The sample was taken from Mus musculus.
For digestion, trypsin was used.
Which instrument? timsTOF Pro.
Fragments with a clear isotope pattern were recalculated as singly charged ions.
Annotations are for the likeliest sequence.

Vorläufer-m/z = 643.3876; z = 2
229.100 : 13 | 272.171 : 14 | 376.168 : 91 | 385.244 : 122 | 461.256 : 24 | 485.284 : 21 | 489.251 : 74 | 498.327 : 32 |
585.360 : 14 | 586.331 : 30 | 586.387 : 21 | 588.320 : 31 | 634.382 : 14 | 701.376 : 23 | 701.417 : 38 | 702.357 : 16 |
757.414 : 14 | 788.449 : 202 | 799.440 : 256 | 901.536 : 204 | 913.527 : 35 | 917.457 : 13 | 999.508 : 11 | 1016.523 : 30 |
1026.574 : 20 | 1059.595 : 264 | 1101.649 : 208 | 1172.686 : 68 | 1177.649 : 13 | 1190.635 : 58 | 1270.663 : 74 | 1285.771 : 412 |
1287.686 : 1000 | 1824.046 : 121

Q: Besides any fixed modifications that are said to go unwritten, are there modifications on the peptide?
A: Yes, this peptide carries lactylation on K3.

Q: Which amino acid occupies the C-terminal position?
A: K, lysine.

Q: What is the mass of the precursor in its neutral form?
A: With 1.00728 as the proton mass, (m/z − 1.00728) × 2 = 1284.761 Da.

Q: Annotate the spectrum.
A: y6 = 586.387, y7 = 701.417, y8 = 788.449, y9 = 901.536, y10 = 1101.649, y11 = 1172.686, b3 = 385.244, b4 = 498.327, b5 = 585.360, b7 = 757.414, b10 = 1026.574, parent-H2O 2+ = 634.382, parent = 1285.771

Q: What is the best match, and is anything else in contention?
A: LAK[Lactyl]LSDGVAVLK [fairly high]

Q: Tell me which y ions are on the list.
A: y6, y7, y8, y9, y10 and y11.

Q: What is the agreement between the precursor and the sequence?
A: The calculated value is m/z 643.3899, and the resulting error is -3.6 ppm.

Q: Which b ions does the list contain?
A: b3, b4, b5, b7 and b10.